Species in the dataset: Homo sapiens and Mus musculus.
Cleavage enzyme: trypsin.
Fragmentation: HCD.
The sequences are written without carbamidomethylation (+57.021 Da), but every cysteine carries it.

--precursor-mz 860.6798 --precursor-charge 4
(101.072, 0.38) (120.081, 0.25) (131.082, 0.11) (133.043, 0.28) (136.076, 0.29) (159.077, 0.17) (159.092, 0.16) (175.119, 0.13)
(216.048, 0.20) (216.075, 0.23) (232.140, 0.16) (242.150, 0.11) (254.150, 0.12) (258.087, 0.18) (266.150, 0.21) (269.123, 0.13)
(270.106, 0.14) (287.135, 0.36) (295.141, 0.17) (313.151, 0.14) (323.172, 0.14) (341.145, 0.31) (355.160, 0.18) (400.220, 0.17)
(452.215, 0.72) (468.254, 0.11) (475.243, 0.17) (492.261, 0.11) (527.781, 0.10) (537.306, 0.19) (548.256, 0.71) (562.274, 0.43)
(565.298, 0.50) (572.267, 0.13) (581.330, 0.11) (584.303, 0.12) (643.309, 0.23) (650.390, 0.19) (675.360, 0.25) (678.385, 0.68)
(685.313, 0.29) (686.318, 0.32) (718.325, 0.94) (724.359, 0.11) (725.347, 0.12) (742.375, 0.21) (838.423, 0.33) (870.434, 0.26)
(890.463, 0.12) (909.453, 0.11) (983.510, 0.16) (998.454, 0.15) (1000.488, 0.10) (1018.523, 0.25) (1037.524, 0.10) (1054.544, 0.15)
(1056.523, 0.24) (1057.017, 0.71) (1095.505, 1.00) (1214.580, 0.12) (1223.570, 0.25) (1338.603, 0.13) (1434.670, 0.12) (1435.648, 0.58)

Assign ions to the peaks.
175.119  y_1 +R
232.140  y_2 +G
475.243  y_4 +GW
562.274  y_5 +S
675.360  y_6 +I
838.423  y_7 +Y
998.454  y_8 +C
1095.505  y_9 +P
548.256  y_9 2+
1223.570  y_11 +GA
1338.603  y_12 +N(deam)
1435.648  y_13 +P
718.325  y_13 2+
1057.017  y_20 2+
159.077  b_2 +SA
287.135  b_3 +Q
400.220  b_4 +L
572.267  b_6 +GD
643.309  b_7 +A
742.375  b_8 +V
870.434  b_9 +Q
983.510  b_10 +L
1054.544  b_11 +A
1214.580  b_12 +C
269.123  b_3-H2O
270.106  b_3-NH3
724.359  b_8-H2O
725.347  b_8-NH3
1037.524  b_11-NH3
131.082  a_2
242.150  int. QL
266.150  int. PPA
323.172  int. PPAG
341.145  int. PN(deam)GA
355.160  int. PAGE
452.215  int. PPAGE
565.298  int. PPAGEI
581.330  int. PAGEIL
101.072  imm Q
133.043  imm C(cam)
136.076  imm Y
159.092  imm W

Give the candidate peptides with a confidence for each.
SAQLGDAVQLACLPPAGEILPN(deam)GAPCYISGWGR
Probability correct: 0.98

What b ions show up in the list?
b2, b3, b4, b6, b7, b8, b9, b10, b11 and b12.

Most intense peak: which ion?
m/z 1095.505 is labelled y_9, which refers to the last 9 residues (PCYISGWGR), charge 1+.

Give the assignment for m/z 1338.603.
The signal at m/z 1338.603 is annotated y_12: the last 12 residues (NGAPCYISGWGR), charge 1+.